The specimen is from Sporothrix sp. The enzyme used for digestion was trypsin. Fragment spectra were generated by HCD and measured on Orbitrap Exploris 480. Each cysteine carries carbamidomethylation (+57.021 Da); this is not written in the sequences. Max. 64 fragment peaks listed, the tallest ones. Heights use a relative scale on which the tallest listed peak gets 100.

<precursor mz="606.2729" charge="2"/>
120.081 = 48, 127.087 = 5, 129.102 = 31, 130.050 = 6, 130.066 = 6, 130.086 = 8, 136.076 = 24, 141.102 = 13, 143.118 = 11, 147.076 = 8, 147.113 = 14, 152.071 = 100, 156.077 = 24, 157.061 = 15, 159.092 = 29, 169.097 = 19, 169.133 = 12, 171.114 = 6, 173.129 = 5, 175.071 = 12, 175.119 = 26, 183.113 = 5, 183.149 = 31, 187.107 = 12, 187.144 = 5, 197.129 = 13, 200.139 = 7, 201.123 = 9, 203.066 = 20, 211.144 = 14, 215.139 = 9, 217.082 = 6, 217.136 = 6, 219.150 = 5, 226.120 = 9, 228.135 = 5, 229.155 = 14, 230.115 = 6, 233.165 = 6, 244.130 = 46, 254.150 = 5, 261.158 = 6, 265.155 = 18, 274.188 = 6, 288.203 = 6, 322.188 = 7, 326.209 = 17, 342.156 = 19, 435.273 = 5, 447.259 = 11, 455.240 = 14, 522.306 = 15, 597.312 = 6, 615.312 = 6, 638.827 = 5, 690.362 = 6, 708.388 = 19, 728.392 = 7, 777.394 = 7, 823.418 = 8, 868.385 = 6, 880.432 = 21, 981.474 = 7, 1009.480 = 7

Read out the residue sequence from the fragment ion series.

A precursor at m/z 606.2729 with charge 2+ means a neutral mass of 1210.531 Da.

From the C-terminus, the y series, with water plus one proton (19.018) as its origin:
y1 175.119: +156.101 = R
y2 288.203: +113.084 = L/I
y3 435.273: +147.070 = F
y4 522.306: +87.033 = S
y5 708.388: +186.082 = W
y6 823.418: +115.030 = D
y7 880.432: +57.014 = G
y8 1009.480: +129.048 = E
Last y ion to whole peptide (MH+): 202.06 = maybe A + M, or D + S; order not shown

Reading, N- to C-terminus: [gap 202.06]EGDWSFLR (unresolved stretches are given as masses). L is written for L/I.

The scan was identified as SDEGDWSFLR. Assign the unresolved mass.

Gap 202.06 -> SD (202.059)
Whole peptide: calculated 1210.525 Da, measured 1210.531.

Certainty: 0.99
Labelled peaks:
| m/z | ion |
|---|---|
| 120.081 | imm(F) |
| 159.092 | imm(W) |
| 175.071 | a2 |
| 175.119 | y1 |
| 203.066 | b2 |
| 288.203 | y2 |
| 435.273 | y3 |
| 522.306 | y4 |
| 690.362 | y5-H2O |
| 708.388 | y5 |
| 823.418 | y6 |
| 880.432 | y7 |
| 1009.480 | y8 |